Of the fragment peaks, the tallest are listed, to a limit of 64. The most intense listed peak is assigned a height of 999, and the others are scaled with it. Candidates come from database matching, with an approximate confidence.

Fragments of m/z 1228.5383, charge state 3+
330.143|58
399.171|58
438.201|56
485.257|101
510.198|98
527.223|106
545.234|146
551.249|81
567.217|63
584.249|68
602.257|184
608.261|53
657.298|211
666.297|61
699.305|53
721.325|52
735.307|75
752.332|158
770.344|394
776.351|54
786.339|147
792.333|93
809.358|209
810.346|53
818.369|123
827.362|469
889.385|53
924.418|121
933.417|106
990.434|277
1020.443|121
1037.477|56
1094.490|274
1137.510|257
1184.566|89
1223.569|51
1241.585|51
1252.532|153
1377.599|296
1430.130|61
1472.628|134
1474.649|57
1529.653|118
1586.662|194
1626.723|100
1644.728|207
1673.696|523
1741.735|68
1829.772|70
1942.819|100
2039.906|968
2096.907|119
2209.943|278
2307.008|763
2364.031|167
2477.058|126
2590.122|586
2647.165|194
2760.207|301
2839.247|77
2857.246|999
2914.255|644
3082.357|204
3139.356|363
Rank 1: GSQGSQGPAGPP(+15.99)GP(+15.99)P(+15.99)GPP(+15.99)GPP(+15.99)GVSGGGYDFGFEGDFYR
Match confidence: 0.80
Assignments: 485.257 y3; 657.298 y5; 786.339 y6; 933.417 y7; 990.434 y8; 1137.510 y9; 1252.532 y10; 1472.628 y12; 1529.653 y13; 1586.662 y14; 1673.696 y15; 1829.772 y17; 1942.819 y18; 2039.906 y19; 1020.443 y19²⁺; 2096.907 y20; 2209.943 y21; 2307.008 y22; 2364.031 y23; 2477.058 y24; 2590.122 y25; 2647.165 y26; 2760.207 y27; 2857.246 y28; 2914.255 y29; 3082.357 y31; 3139.356 y32; 330.143 b4; 545.234 b6; 602.257 b7; 699.305 b8; 770.344 b9; 827.362 b10; 924.418 b11; 1037.477 b12; 1094.490 b13; 1377.599 b16; 1474.649 b17; 1644.728 b19; 2839.247 y28-H2O; 527.223 b6-H2O; 584.249 b7-H2O; 752.332 b9-H2O; 809.358 b10-H2O; 810.346 b10-NH3; 1626.723 b19-H2O; 438.201 int(P(+15.99)GPP(+15.99)G); 551.249 int(PP(+15.99)GP(+15.99)P(+15.99)G)

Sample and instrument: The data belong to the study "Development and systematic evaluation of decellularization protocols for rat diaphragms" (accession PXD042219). The biological material was derived from Rattus norvegicus. About 5 mg decellularized diaphragm tissue was homogenized and lyophilized, then digested by filter-aided sample preparation (FASP). Nano-LC (UltiMate 3000) coupled to an ESI-QTOF Impact II mass spectrometer. Protein digestion was performed with trypsin. Source instrument: impact II.